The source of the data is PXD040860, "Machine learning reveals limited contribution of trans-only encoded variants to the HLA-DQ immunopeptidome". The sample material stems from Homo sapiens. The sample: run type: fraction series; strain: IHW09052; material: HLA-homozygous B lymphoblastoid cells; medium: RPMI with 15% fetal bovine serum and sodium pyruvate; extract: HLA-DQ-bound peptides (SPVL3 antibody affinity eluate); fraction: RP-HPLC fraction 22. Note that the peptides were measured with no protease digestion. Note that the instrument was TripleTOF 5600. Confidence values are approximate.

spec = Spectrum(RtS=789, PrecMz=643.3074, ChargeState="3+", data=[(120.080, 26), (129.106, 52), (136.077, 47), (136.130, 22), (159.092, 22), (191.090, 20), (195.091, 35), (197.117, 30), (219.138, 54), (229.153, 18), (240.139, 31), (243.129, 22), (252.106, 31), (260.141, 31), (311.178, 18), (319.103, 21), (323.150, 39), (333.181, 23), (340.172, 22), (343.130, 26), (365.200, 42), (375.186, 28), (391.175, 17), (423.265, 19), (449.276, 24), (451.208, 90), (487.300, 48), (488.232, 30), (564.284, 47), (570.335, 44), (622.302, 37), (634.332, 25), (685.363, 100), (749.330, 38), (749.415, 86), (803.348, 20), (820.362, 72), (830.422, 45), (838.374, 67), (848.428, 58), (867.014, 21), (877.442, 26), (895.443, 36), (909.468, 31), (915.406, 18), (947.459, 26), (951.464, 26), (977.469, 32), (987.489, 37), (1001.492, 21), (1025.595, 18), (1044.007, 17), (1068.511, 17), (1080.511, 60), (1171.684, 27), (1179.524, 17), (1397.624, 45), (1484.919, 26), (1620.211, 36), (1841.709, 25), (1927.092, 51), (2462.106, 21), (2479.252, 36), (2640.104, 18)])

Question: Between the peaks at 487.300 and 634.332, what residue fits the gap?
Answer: Observed 147.032, residue mass 147.035, matched to methionine (M) with oxidation.

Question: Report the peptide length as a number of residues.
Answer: Residues: 16.

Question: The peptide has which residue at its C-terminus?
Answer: Q = glutamine.

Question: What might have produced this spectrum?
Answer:
  LNHEQESLEVDM[+15.9949]ARLQ [99%]

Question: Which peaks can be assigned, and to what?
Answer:
  365.200 b3
  375.186 y6^2
  487.300 y4
  570.335 y5-64
  622.302 b5
  634.332 y5
  685.363 y6-64
  820.362 b7-18
  830.422 y7-18
  838.374 b7
  848.428 y7
  951.464 b8
  977.469 y8
  1080.511 b9

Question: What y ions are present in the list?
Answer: y4, y5, y6, y7 and y8.

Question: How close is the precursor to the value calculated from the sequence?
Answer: From the calculated m/z, 643.3108, an error of -5.3 ppm follows.